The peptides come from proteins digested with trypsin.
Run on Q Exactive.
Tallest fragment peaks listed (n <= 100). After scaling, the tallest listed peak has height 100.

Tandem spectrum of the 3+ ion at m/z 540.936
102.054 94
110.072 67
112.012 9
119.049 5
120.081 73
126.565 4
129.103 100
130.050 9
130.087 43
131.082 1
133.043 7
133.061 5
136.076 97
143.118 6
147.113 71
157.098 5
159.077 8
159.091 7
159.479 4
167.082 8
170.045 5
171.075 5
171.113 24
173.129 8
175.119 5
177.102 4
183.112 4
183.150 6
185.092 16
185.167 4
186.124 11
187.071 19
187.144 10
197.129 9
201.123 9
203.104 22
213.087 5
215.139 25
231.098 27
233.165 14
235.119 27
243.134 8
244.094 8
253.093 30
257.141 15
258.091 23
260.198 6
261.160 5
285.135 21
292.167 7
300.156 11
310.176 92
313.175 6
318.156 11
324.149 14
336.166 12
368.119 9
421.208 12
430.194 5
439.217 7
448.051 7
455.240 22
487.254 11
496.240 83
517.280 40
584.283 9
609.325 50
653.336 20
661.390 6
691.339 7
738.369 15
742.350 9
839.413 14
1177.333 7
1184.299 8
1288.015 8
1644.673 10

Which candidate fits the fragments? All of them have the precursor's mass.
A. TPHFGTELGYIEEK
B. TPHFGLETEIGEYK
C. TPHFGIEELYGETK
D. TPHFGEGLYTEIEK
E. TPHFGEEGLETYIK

B fits best.

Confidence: confident
Matched peaks: 129.103 y(1)-H2O; 136.076 Imm-Y; 102.054 Imm-E; 310.176 y(2); 496.240 y(4); 120.081 Imm-F; 147.113 y(1); 110.072 Imm-H; 609.325 y(5); 130.087 y(1)-NH3; 235.119 int(PH); 231.098 int(ET); 215.139 int(LE-CO); 171.113 a(2); 203.104 int(ET-CO); 455.240 int(HFGL); 285.135 int(HF); 653.336 b(6); 187.071 int(GE); 257.141 int(HF-CO); 738.369 y(6); 839.413 y(7); 336.166 b(3); 421.208 y(3)-H2O; 300.156 int(GLE); 318.156 b(3)-H2O; 243.134 int(LE); 159.077 int(GE-CO); 292.167 y(2)-H2O; 439.217 y(3); 213.087 int(ET-H2O)